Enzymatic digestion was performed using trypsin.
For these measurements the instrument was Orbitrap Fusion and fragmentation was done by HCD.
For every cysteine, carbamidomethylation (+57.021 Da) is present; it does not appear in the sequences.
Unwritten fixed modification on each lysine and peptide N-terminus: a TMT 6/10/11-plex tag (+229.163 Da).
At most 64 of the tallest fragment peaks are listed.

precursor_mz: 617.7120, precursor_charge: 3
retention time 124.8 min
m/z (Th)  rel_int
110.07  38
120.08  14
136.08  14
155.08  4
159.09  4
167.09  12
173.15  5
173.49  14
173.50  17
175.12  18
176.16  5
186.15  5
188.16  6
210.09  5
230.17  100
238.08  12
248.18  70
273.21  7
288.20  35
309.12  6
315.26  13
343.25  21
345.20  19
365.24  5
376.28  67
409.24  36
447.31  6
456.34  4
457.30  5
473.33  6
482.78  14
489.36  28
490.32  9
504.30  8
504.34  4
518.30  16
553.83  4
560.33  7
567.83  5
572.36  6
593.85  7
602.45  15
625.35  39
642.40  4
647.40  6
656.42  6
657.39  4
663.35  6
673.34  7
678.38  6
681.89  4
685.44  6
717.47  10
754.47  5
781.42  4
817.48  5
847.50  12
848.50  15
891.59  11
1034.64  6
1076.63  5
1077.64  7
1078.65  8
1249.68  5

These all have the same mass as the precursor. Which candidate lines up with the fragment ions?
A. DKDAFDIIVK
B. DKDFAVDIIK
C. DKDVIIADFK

The answer is DKDFAVDIIK, option B.

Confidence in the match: 0.99
Labelled peaks: 230.17 is cleaved tag; 376.28 is y1; 625.35 is b7++; 409.24 is b3++; 489.36 is y2; 345.20 is b1; 518.30 is b5++; 602.45 is y3; 120.08 is F immonium; 482.78 is b4++; 717.47 is y4; 1034.64 is y7; 567.83 is b6++; 1249.68 is b7; 817.48 is b3; 681.89 is b8++